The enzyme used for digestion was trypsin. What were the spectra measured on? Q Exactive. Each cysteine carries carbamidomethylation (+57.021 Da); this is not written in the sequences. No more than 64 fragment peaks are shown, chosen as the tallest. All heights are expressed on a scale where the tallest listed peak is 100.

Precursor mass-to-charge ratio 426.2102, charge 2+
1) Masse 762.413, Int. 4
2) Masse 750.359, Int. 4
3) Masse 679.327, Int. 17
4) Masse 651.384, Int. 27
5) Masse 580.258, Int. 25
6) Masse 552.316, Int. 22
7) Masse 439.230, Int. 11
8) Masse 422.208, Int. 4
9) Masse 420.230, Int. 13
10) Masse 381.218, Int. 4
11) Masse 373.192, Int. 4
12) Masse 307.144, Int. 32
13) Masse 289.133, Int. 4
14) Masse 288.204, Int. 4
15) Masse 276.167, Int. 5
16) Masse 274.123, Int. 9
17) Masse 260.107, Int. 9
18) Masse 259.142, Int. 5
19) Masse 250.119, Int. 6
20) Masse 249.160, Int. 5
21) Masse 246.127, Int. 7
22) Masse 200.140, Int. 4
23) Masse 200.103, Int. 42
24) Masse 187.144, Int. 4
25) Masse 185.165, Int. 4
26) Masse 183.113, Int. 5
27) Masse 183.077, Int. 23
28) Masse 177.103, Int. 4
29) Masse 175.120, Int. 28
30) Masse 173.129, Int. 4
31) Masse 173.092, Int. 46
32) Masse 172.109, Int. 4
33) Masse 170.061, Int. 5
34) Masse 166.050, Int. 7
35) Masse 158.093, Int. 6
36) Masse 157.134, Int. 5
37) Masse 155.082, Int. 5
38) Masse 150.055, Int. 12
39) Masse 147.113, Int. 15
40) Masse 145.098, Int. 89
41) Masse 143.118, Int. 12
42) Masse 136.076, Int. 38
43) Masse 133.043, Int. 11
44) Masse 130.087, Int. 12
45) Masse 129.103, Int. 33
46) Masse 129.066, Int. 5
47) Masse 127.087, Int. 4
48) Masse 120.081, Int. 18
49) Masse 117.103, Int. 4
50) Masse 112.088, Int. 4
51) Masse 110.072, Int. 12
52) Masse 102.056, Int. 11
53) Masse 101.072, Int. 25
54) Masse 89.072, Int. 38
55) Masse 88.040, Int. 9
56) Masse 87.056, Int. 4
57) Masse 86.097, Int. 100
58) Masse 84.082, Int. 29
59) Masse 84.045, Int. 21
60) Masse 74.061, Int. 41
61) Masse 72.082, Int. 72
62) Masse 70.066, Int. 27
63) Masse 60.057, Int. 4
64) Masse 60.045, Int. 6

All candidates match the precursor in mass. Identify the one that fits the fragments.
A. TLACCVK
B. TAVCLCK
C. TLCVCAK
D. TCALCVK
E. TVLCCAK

The answer is TAVCLCK, option B. Matching b and y ions: 2 for A, 7 for B, 2 for C, 2 for D and 2 for E.

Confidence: 99%
What each peak is:
ion	m/z
imm V	72.082
a(1)	74.061
imm K-NH3	84.082
imm L/I	86.097
y(1)-H2O	129.103
y(1)-NH3	130.087
imm C(cam)	133.043
a(2)	145.098
y(1)	147.113
b(2)-H2O	155.082
b(2)	173.092
int. CL-CO	246.127
int. VC	260.107
int. CL	274.123
y(2)-H2O	289.133
y(2)	307.144
int. VCL	373.192
y(3)	420.230
y(4)	580.258
y(5)	679.327
y(6)	750.359